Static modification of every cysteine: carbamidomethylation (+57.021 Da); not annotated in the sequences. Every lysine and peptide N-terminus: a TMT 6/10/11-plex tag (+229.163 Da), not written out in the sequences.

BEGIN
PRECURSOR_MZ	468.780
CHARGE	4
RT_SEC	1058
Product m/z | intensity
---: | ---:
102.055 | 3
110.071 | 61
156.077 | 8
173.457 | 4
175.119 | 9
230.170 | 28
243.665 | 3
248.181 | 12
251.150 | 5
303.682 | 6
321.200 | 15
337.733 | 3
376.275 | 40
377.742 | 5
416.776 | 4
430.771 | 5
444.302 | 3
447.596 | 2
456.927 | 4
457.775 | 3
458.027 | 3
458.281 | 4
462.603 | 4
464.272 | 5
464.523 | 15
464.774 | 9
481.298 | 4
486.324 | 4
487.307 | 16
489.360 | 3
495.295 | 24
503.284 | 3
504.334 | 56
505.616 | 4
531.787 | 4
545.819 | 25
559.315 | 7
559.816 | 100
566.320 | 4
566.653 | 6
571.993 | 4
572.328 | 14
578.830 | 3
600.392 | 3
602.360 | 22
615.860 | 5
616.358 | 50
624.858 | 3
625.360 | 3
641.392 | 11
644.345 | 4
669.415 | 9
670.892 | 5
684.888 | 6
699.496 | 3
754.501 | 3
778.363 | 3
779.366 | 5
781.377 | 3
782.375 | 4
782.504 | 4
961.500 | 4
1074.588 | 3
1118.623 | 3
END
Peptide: SKWEELHQK
Chance of being right: 99%
Formula: C77[13C]12H141N18[15N]3O22
Monoisotopic mass: 1871.0874 Da
Bond coverage: 7 of 8
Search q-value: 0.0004
Protein's organism: Homo sapiens
Order not shown by the fragments: S1-K2
Matched peaks:
m/z 559.816: b5^2
m/z 110.071: immonium H
m/z 504.334: y2
m/z 616.358: b6^2
m/z 376.275: y1
m/z 230.170: whole tag
m/z 495.295: b4^2
m/z 487.307: y2-NH3
m/z 464.523: parent-NH3^4
m/z 321.200: y3^2
m/z 641.392: y3
m/z 464.774: parent-NH3^4 13C
m/z 684.888: b7^2
m/z 430.771: b3^2
m/z 251.150: int(LH)
m/z 377.742: y4^2
m/z 464.272: parent-H2O^4
m/z 456.927: b7^3
m/z 486.324: y2-H2O
m/z 1118.623: b5
m/z 337.733: b2^2
m/z 102.055: immonium E

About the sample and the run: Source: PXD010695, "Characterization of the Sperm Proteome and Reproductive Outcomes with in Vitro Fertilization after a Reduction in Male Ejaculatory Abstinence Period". Species sampled: Homo sapiens. Sample conditions: material: sperm from semen; clinical group: normal. Protein digestion was performed with trypsin. Recorded with HCD fragmentation (instrument: Orbitrap Fusion).